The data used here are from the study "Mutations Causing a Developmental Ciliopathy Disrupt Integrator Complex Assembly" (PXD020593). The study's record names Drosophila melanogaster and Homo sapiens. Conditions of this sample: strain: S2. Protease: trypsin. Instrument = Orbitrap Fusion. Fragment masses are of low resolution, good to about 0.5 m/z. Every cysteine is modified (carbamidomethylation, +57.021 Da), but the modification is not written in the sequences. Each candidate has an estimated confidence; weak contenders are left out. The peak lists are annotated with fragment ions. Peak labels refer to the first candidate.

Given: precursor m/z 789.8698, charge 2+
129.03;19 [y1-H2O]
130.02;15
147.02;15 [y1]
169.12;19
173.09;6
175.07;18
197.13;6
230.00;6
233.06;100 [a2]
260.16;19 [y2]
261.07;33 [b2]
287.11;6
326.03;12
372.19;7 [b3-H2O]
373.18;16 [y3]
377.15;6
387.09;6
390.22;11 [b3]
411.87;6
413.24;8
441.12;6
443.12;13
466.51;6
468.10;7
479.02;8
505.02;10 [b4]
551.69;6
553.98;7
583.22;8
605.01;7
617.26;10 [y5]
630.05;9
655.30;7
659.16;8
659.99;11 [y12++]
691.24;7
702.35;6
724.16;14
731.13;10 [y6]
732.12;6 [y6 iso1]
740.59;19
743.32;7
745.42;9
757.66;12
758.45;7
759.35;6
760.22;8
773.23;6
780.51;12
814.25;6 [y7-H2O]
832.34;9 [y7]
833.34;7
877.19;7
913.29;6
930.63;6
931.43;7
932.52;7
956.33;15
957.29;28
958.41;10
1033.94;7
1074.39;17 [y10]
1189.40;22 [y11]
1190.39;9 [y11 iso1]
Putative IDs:
1. M[Oxidation]IEDGGQTNEDILK (firm, 99%)
Modified residues: oxidation on M1
Chemical formula: C64H107N17O27S
Bonds covered: 9 of 13
Protein: RE62284p (Ced-12, Q8MS15)
Protein positions: 139-152
Taxon: Drosophila melanogaster